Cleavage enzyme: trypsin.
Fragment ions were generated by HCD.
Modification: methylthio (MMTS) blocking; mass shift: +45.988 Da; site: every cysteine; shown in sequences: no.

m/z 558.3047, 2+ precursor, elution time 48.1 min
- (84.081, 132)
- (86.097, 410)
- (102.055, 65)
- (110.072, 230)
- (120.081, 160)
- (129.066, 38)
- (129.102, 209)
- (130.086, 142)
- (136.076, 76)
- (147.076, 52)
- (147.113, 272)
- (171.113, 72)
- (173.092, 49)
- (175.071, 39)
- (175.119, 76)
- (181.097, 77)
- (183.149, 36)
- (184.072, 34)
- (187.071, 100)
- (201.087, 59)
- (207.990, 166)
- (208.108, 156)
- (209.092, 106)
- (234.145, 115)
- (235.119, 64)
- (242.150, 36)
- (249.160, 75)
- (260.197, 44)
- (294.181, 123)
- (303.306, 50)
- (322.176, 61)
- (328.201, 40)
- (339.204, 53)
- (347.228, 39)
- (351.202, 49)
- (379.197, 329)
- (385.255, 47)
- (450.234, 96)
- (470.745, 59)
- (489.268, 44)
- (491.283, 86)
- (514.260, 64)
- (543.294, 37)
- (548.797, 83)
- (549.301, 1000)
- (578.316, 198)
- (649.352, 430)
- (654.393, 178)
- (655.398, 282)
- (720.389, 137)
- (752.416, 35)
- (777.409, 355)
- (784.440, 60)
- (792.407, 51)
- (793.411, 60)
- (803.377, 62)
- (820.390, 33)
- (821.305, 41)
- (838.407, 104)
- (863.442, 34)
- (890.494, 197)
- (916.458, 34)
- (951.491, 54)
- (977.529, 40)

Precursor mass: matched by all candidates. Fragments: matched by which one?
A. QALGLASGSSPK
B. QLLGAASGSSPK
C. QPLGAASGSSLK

C (QPLGAASGSSLK). b and y ions matched to peaks: 1 for A, 2 for B and 10 for C.

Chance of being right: 99%
Peak assignments: Imm-K-NH3 84.081, Imm-L/I 86.097, int. GA 129.066, y1-H2O 129.102, y1-NH3 130.086, int. SS-CO 147.076, y1 147.113, int. LG 171.113, int. SS 175.071, b2-H2O 208.108, b2-NH3 209.092, int. LGA 242.150, y2 260.197, b3-NH3 322.176, b3 339.204, y3 347.228, b4-NH3 379.197, b5-NH3 450.234, y5 491.283, parent-H2O++ 549.301, y6 578.316, y7 649.352, y8 720.389, y9 777.409, b10-H2O 838.407, y10 890.494, b11-H2O 951.491